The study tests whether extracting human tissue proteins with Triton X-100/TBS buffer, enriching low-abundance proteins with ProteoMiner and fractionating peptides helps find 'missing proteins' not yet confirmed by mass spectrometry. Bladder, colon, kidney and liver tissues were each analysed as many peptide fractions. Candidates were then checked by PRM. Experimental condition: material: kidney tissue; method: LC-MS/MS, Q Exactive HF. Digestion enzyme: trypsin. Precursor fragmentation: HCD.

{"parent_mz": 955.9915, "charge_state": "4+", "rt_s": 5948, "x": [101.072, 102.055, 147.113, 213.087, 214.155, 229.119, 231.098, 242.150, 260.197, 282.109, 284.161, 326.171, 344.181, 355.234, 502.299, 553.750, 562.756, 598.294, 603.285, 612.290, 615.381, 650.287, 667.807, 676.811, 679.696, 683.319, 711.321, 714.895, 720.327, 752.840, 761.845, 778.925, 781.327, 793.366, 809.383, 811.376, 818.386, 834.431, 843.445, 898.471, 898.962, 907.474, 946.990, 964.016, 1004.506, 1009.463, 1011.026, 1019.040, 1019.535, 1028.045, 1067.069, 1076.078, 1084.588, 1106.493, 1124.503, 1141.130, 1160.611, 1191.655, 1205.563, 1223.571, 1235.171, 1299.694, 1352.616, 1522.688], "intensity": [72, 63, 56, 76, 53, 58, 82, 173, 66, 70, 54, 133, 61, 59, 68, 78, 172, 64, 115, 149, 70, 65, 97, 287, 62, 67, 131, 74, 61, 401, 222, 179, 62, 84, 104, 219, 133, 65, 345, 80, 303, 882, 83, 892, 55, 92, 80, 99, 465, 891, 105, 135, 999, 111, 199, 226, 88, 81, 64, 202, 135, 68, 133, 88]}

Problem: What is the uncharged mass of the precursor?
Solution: 3819.937 Da [(m/z − 1.00728) × 4].

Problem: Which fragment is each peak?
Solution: 147.113 y1 | 260.197 y2 | 502.299 y4 | 615.381 y5 | 714.895 y12++ | 778.925 y13++ | 843.445 y14++ | 907.474 y15++ | 964.016 y16++ | 1028.045 y17++ | 1084.588 y18++ | 1141.130 y19++ | 1191.655 y20++ | 1235.171 y21++ | 1299.694 y22++ | 231.098 b2 | 344.181 b3 | 683.319 b6 | 811.376 b7 | 1124.503 b10 | 562.756 b10++ | 1223.571 b11 | 612.290 b11++ | 1352.616 b12 | 676.811 b12++ | 720.327 b13++ | 1004.506 b18++ | 898.471 y15-H2O++ | 898.962 y15-NH3++ | 1019.040 y17-H2O++ | 1019.535 y17-NH3++ | 1076.078 y18-NH3++ | 213.087 b2-H2O | 326.171 b3-H2O | 793.366 b7-H2O | 1106.493 b10-H2O | 553.750 b10-H2O++ | 1205.563 b11-H2O | 603.285 b11-H2O++ | 667.807 b12-H2O++ | 711.321 b13-H2O++ | 1522.688 b14-H2O | 761.845 b14-H2O++ | 818.386 b15-H2O++ | 102.055 a1 | 214.155 int. LQ-CO | 229.119 int. VE | 242.150 int. LQ | 355.234 int. LLQ | 101.072 immonium Q

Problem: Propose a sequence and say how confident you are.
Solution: {"ETIMAHQPTDVESTLLQLQEQNTAIREELNQLK": "99%"}

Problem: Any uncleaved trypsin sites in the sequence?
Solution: 1, on the C-terminal side of R26.

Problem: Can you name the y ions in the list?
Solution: y1, y2, y4, y5, y12, y13, y14, y15, y16, y17, y18, y19, y20, y21 and y22.

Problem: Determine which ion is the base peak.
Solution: m/z: 1084.588 | Ion: y18++ | Description: the last 18 residues (LQLQEQNTAIREELNQLK), charge 2+

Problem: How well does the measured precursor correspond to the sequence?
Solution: The computed m/z is 955.9901; the error is therefore +1.5 ppm.